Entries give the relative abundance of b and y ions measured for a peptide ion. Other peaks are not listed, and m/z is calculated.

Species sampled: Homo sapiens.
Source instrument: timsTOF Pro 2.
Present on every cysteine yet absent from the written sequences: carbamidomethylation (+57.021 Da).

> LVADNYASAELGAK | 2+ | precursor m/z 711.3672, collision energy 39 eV
m/z = 213.160, y = 21, label = b2; m/z = 275.171, y = 8, label = y3; m/z = 284.197, y = 34, label = b3; m/z = 388.255, y = 33, label = y4; m/z = 399.224, y = 32, label = b4
m/z = 513.267, y = 36, label = b5; m/z = 517.298, y = 24, label = y5; m/z = 588.335, y = 37, label = y6; m/z = 675.367, y = 58, label = y7; m/z = 676.330, y = 31, label = b6
m/z = 746.404, y = 100, label = y8; m/z = 909.468, y = 66, label = y9; m/z = 1023.511, y = 63, label = y10; m/z = 1034.479, y = 31, label = b10; m/z = 1138.537, y = 53, label = y11
m/z = 1209.575, y = 47, label = y12; m/z = 1275.622, y = 25, label = b13; m/z = 1308.643, y = 32, label = y13

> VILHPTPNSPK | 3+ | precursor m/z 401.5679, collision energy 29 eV
m/z = 244.166, y = 38, label = y2; m/z = 331.198, y = 32, label = y3; m/z = 331.205, y = 40, label = b6++; m/z = 439.230, y = 100, label = y8++; m/z = 542.293, y = 56, label = y5
m/z = 643.341, y = 89, label = y6; m/z = 740.394, y = 54, label = y7; m/z = 872.499, y = 55, label = b8; m/z = 877.453, y = 24, label = y8

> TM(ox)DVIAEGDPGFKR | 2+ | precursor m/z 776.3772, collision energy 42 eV
m/z = 249.090, y = 64, label = b2; m/z = 364.117, y = 76, label = b3; m/z = 463.186, y = 17, label = b4; m/z = 507.304, y = 51, label = y4; m/z = 576.270, y = 47, label = b5
m/z = 604.357, y = 100, label = y5; m/z = 647.307, y = 34, label = b6; m/z = 719.383, y = 47, label = y6; m/z = 776.349, y = 34, label = b7; m/z = 776.405, y = 38, label = y7
m/z = 905.448, y = 16, label = y8; m/z = 948.398, y = 28, label = b9; m/z = 976.485, y = 91, label = y9; m/z = 1089.569, y = 58, label = y10; m/z = 1188.637, y = 28, label = y11
m/z = 1303.664, y = 25, label = y12

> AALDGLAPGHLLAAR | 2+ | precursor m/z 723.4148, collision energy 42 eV
m/z = 317.193, y = 15, label = y3; m/z = 371.193, y = 15, label = b4; m/z = 428.214, y = 5, label = b5; m/z = 430.277, y = 11, label = y4; m/z = 541.298, y = 18, label = b6
m/z = 543.361, y = 17, label = y5; m/z = 612.335, y = 12, label = b7; m/z = 680.420, y = 17, label = y6; m/z = 737.442, y = 12, label = y7; m/z = 834.494, y = 100, label = y8
m/z = 905.532, y = 43, label = y9; m/z = 1016.552, y = 20, label = b11; m/z = 1018.616, y = 10, label = y10; m/z = 1075.637, y = 30, label = y11; m/z = 1190.664, y = 25, label = y12
m/z = 1303.748, y = 7, label = y13

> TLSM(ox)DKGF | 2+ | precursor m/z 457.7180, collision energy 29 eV
m/z = 223.108, y = 34, label = y2; m/z = 351.203, y = 27, label = y3; m/z = 449.206, y = 10, label = b4; m/z = 466.230, y = 30, label = y4; m/z = 613.265, y = 35, label = y5
m/z = 700.297, y = 100, label = y6; m/z = 749.350, y = 31, label = b7; m/z = 813.381, y = 33, label = y7

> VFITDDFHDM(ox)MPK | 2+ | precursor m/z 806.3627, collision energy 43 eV
m/z = 244.166, y = 100, label = y2; m/z = 247.144, y = 50, label = b2; m/z = 461.276, y = 54, label = b4; m/z = 522.241, y = 50, label = y4; m/z = 576.303, y = 38, label = b5
m/z = 637.268, y = 53, label = y5; m/z = 774.327, y = 42, label = y6; m/z = 838.398, y = 48, label = b7; m/z = 921.396, y = 43, label = y7; m/z = 975.457, y = 19, label = b8
m/z = 1036.423, y = 37, label = y8; m/z = 1090.484, y = 60, label = b9; m/z = 1151.450, y = 53, label = y9; m/z = 1237.519, y = 10, label = b10; m/z = 1252.497, y = 50, label = y10
m/z = 1365.581, y = 23, label = y11; m/z = 1368.560, y = 57, label = b11

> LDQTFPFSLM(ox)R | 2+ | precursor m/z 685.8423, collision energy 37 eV
m/z = 322.154, y = 18, label = y2; m/z = 357.177, y = 21, label = b3; m/z = 458.225, y = 26, label = b4; m/z = 522.270, y = 25, label = y4; m/z = 605.293, y = 37, label = b5
m/z = 669.339, y = 29, label = y5; m/z = 766.392, y = 100, label = y6; m/z = 849.414, y = 20, label = b7; m/z = 913.460, y = 62, label = y7; m/z = 1014.508, y = 42, label = y8
m/z = 1142.566, y = 17, label = y9; m/z = 1257.593, y = 24, label = y10

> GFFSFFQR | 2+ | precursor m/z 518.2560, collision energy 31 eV
m/z = 303.178, y = 56, label = y2; m/z = 450.246, y = 82, label = y3; m/z = 597.314, y = 100, label = y4; m/z = 684.346, y = 51, label = y5; m/z = 831.415, y = 93, label = y6

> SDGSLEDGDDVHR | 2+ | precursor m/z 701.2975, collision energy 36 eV
m/z = 260.088, y = 30, label = b3; m/z = 312.178, y = 61, label = y2; m/z = 347.120, y = 30, label = b4; m/z = 411.246, y = 23, label = y3; m/z = 460.204, y = 48, label = b5
m/z = 526.273, y = 96, label = y4; m/z = 589.246, y = 56, label = b6; m/z = 641.300, y = 56, label = y5; m/z = 698.322, y = 88, label = y6; m/z = 704.273, y = 31, label = b7
m/z = 761.295, y = 34, label = b8; m/z = 813.349, y = 100, label = y7; m/z = 876.322, y = 22, label = b9; m/z = 942.391, y = 98, label = y8; m/z = 991.349, y = 19, label = b10
m/z = 1055.475, y = 59, label = y9; m/z = 1142.507, y = 10, label = y10; m/z = 1199.529, y = 38, label = y11; m/z = 1227.476, y = 27, label = b12